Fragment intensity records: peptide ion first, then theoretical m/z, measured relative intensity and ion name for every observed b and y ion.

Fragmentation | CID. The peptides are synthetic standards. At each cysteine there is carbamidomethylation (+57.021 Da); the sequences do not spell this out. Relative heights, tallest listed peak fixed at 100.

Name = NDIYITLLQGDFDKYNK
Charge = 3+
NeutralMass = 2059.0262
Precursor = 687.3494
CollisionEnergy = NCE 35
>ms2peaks
859.443; 100% "y14++" / 915.985; 47% "y15++" / 777.912; 27% "y13++" /
721.370; 16% "y12++" / 343.161; 13% "b3" / 670.846; 6% "y11++" /
973.499; 5% "y16++" / 230.077; 3% "b2" / 506.225; 3% "b4" /
614.304; 3% "y10++" / 557.762; 2% "y9++" / 619.309; 2% "b5" /
493.733; 1% "y8++" / 552.314; 1% "y4"
//

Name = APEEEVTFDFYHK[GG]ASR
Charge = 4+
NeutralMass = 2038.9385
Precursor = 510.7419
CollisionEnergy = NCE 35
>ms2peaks
569.275; 100% "y8++" / 642.810; 69% "y9++" / 428.876; 46% "y9+++" /
462.558; 46% "y10+++" / 693.333; 38% "y10++" / 655.293; 30% "b6" /
556.225; 21% "b5" / 438.228; 13% "y6++" / 756.341; 12% "b7" /
356.696; 10% "y5++" / 379.853; 9% "y8+++" / 656.974; 9% "y15+++" /
575.326; 6% "y4" / 341.510; 5% "y7+++" / 495.581; 5% "y11+++" /
624.623; 3% "y14+++" / 712.385; 3% "y5" / 169.097; 2% "b2" /
288.167; 2% "y4++" / 333.188; 2% "y3" / 427.182; 2% "b4" /
538.595; 2% "y12+++" / 733.317; 2% "b12++" / 1018.436; 2% "b9" /
262.151; 1% "y2" / 581.609; 1% "y13+++" / 593.606; 1% "b14+++" /
742.868; 1% "y11++" / 903.409; 1% "b8"
//

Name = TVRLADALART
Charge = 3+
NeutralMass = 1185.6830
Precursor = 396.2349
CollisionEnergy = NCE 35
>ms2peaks
347.204; 100% "y3" / 460.288; 32% "y4" / 493.791; 29% "y9++" /
420.751; 26% "b8++" / 364.208; 20% "b7++" / 727.410; 20% "b7" /
230.648; 17% "y4++" / 328.690; 16% "b6++" / 534.320; 16% "b10++" /
656.373; 12% "b6" / 359.198; 9% "y7++" / 531.325; 9% "y5" /
266.166; 8% "y5++" / 276.167; 7% "y2" / 541.346; 7% "b5" /
323.680; 6% "y6++" / 456.269; 6% "b9++" / 271.176; 5% "b5++" /
543.325; 5% "y10++" / 646.352; 5% "y6" / 201.123; 4% "b2" /
120.066; 3% "y1" / 357.224; 3% "b3" / 470.309; 2% "b4"
//

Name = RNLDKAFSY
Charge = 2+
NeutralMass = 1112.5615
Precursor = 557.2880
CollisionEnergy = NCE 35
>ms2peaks
499.262; 100% "b4" / 845.463; 83% "b7" / 423.235; 78% "b7++" /
698.394; 77% "b6" / 269.113; 64% "y2" / 627.357; 58% "b5" /
466.751; 46% "b8++" / 384.235; 39% "b3" / 615.314; 35% "y5" /
416.182; 22% "y3" / 182.081; 16% "y1" / 349.701; 12% "b6++" /
730.341; 6% "y6" / 957.468; 6% "y8" / 271.151; 4% "b2" /
422.216; 4% "y7++" / 487.219; 4% "y4" / 932.495; 4% "b8" /
843.425; 3% "y7"
//

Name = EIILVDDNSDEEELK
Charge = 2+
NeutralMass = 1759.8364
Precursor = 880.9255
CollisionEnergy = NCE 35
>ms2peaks
1193.480; 100% "y10" / 1292.549; 42% "y11" / 759.862; 27% "y13++" /
1405.633; 24% "y12" / 568.370; 19% "b5" / 1078.453; 17% "y9" /
356.218; 11% "b3" / 469.302; 11% "b4" / 703.320; 11% "y12++" /
849.384; 10% "y7" / 963.427; 9% "y8" / 518.282; 6% "y4" /
762.352; 6% "y6" / 1614.738; 6% "b14" / 1372.611; 5% "b12" /
647.325; 4% "y5" / 683.397; 4% "b6" / 1243.569; 4% "b11" /
1501.654; 4% "b13" / 389.239; 3% "y3" / 798.424; 3% "b7" /
1518.717; 3% "y13" / 912.467; 2% "b8" / 999.499; 2% "b9" /
1114.526; 2% "b10" / 816.404; 1% "y14++"
//

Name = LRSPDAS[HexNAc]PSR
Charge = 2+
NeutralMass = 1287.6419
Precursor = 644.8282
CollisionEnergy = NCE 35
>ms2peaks
569.304; 100% "b5" / 720.352; 84% "y5" / 1019.464; 18% "y8" /
932.432; 15% "y7" / 270.192; 6% "b2" / 357.224; 5% "b3" /
1114.537; 5% "b9" / 454.277; 2% "b4" / 588.286; 2% "y9++" /
835.379; 2% "y6" / 465.730; 1% "b7++" / 557.772; 1% "b9++" /
930.453; 1% "b7"
//

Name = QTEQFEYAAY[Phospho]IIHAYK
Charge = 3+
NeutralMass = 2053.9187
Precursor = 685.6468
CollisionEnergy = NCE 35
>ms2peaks
784.863; 100% "y12++" / 711.329; 31% "y11++" / 529.757; 26% "y8++" /
565.276; 25% "y9++" / 518.272; 23% "y4" / 848.892; 22% "y13++" /
494.239; 21% "y7++" / 646.807; 19% "y10++" / 631.356; 13% "y5" /
963.937; 13% "y15++" / 913.413; 12% "y14++" / 359.156; 11% "b3" /
634.283; 11% "b5" / 987.470; 11% "y7" / 1058.507; 11% "y8" /
310.176; 10% "y2" / 837.864; 10% "b13++" / 744.440; 9% "y6" /
954.914; 9% "b15++" / 381.213; 8% "y3" / 873.382; 8% "b14++" /
487.215; 7% "b4" / 1129.544; 7% "y9" / 316.182; 6% "y5++" /
926.389; 6% "b7" / 259.640; 3% "y4++" / 763.326; 3% "b6" /
1292.608; 2% "y10" / 997.426; 1% "b8"
//

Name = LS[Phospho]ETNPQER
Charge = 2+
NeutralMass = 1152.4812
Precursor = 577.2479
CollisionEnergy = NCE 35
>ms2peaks
625.223; 100% "b5" / 643.316; 63% "y5" / 744.363; 32% "y6" /
511.180; 30% "b4" / 873.406; 24% "y7" / 304.162; 16% "y2" /
281.090; 9% "b2" / 175.119; 8% "y1" / 432.220; 6% "y3" /
437.207; 5% "y7++" / 850.334; 5% "b7" / 979.377; 5% "b8" /
410.132; 4% "b3" / 372.685; 3% "y6++" / 1040.404; 3% "y8" /
265.140; 2% "y4++" / 722.276; 1% "b6"
//